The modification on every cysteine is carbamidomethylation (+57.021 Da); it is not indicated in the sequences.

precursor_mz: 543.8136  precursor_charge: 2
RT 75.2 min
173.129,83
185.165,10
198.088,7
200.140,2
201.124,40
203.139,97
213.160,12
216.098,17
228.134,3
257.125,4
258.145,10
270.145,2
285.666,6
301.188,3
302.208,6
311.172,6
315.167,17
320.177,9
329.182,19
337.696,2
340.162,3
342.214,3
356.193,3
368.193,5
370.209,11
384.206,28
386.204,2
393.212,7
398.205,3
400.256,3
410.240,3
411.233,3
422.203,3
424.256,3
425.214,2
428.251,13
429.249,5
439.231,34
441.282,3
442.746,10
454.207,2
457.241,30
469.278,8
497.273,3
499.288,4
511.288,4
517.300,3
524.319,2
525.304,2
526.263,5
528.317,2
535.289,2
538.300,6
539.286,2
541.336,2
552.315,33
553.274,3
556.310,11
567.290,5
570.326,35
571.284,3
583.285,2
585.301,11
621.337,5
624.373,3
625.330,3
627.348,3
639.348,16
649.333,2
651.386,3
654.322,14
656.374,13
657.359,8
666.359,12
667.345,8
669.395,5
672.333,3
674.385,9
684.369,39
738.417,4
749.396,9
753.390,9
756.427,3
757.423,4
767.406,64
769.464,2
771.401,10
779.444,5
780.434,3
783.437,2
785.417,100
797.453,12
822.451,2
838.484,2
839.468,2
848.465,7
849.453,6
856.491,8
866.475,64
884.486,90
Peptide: TVGAGAISQVLA [confident]
PTMs: none; Monoisotopic mass: 1085.6081 Da; Error: +4.2 ppm; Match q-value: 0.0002; Protein: Elongation factor Tu (tuf, Q3ZXX3); Protein positions: 389-400; Neutral mass: 1085.613 Da; Residues whose order the peaks leave open: T1-V2, L11-A12
Peak identities:
785.417: b9
203.139: y2
884.486: b10
173.129: a2
767.406: b9-H2O
866.475: b10-H2O
201.124: b2
570.326: b7
439.231: b6-H2O
552.315: b7-H2O
457.241: b6
329.182: b4
315.167: internal-SQV
216.098: internal-SQ
639.348: b8-H2O
428.251: internal-ISQV
213.160: internal-VL
258.145: b3
185.165: internal-VL-CO
657.359: b8
856.491: a10
198.088: internal-SQ-H2O
302.208: y3
311.172: b4-H2O
429.249: a6
368.193: b5-H2O
257.125: internal-GAGA
757.423: a9
499.288: y5-H2O
228.134: internal-QV
517.300: y5
301.188: a4
386.204: b5
200.140: internal-QV-CO

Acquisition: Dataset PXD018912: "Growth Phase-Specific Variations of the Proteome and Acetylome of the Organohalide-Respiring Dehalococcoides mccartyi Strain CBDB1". organism=Dehalococcoides mccartyi CBDB1. The sample: strain: CBDB1; material: cells; medium: carbonate-buffered synthetic medium with acetate, hydrogen and 1,2,3-trichlorobenzene. Proteolysis was carried out with trypsin.